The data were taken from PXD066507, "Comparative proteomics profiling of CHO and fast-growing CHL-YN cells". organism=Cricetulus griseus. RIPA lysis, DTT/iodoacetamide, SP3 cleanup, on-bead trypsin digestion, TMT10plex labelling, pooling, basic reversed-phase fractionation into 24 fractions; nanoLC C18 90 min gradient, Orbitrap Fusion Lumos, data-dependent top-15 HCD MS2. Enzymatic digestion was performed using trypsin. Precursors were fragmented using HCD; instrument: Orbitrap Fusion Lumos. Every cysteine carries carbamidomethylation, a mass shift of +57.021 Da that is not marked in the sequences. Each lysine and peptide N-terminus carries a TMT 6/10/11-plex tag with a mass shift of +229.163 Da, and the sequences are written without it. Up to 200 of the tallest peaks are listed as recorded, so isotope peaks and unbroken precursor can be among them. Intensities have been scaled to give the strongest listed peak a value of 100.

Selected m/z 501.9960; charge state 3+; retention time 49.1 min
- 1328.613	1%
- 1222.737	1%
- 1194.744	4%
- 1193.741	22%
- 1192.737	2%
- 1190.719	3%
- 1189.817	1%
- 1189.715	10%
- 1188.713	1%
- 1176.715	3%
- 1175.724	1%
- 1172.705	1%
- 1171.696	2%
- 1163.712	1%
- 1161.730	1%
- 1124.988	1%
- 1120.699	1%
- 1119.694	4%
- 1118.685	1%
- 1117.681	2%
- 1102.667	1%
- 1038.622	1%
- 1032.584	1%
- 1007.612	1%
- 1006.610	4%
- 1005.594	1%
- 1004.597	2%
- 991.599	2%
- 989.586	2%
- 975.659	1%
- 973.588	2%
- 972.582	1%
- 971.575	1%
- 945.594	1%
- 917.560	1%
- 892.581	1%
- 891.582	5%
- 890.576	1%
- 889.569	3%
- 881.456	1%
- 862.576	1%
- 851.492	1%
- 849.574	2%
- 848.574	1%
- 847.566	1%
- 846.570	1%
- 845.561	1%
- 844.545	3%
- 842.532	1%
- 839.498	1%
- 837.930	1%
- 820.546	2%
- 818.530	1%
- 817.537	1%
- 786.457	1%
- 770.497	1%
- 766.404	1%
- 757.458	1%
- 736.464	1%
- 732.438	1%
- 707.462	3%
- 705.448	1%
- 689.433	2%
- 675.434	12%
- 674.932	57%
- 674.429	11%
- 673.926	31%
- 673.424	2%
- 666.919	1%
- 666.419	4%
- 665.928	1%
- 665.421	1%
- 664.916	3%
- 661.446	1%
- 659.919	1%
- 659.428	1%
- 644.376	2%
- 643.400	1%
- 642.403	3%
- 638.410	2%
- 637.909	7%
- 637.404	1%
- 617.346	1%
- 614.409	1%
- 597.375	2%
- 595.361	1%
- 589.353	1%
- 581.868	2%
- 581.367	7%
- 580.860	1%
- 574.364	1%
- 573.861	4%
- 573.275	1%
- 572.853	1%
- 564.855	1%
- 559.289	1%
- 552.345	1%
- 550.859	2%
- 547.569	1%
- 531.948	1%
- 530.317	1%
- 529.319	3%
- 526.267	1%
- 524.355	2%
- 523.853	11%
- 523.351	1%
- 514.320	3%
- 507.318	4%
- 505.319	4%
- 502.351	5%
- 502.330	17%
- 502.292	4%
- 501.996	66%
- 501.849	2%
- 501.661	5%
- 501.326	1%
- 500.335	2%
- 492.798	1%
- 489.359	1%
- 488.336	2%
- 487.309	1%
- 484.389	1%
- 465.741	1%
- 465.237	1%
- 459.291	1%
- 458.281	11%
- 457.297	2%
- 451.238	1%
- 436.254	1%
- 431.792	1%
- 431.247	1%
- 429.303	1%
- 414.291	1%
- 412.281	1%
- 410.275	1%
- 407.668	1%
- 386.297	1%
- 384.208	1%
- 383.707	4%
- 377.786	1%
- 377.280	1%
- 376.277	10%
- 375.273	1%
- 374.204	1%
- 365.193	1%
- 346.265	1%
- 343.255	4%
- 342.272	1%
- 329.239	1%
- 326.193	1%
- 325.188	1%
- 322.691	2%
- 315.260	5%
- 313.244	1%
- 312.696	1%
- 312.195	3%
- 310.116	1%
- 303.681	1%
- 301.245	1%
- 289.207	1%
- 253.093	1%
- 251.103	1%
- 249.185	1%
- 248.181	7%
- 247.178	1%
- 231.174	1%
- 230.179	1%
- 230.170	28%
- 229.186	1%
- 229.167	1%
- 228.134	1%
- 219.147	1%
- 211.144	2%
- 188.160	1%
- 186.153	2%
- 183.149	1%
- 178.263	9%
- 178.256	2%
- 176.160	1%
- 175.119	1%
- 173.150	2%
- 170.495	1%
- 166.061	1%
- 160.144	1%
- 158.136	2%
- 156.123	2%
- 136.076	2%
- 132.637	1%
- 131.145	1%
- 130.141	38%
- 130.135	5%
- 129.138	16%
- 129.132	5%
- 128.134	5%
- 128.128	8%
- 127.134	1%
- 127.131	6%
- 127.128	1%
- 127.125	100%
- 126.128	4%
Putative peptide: IDALKEK - moderate or LDALKEK - very weak
Mass alone cannot separate the I and L versions.
Precursor neutral mass: 1502.966 Da
Ion assignments under the best match: y_1 +K = 376.28, y_2 +E = 505.32, y_3 +K = 862.58, y_3^2 = 431.79, y_4 +L = 975.66, y_4^2 = 488.34, y_5^2 +A = 523.85, y_6 +D = 1161.73, y_6^2 = 581.37, b_1 +I = 343.26, b_2 +D = 458.28, b_3 +A = 529.32, b_4 +L = 642.40, b_5^2 +K = 500.34, b_6^2 +E = 564.86, y_2-H2O = 487.31, y_6-NH3^2 = 572.85, a_1 = 315.26, a_4 = 614.41, p^3 = 502.00, tag ion = 230.17, reporter = 126.13, reporter = 127.13, reporter = 127.13, reporter = 127.13, reporter = 127.13, reporter = 128.13, reporter = 128.13, reporter = 129.13, reporter = 129.14, reporter = 130.14, reporter = 130.14, reporter = 131.15, tag ion+i = 231.17, y_1+i = 377.28, p^3+i = 502.33, y_5^2+i = 524.36, y_6^2+i = 581.87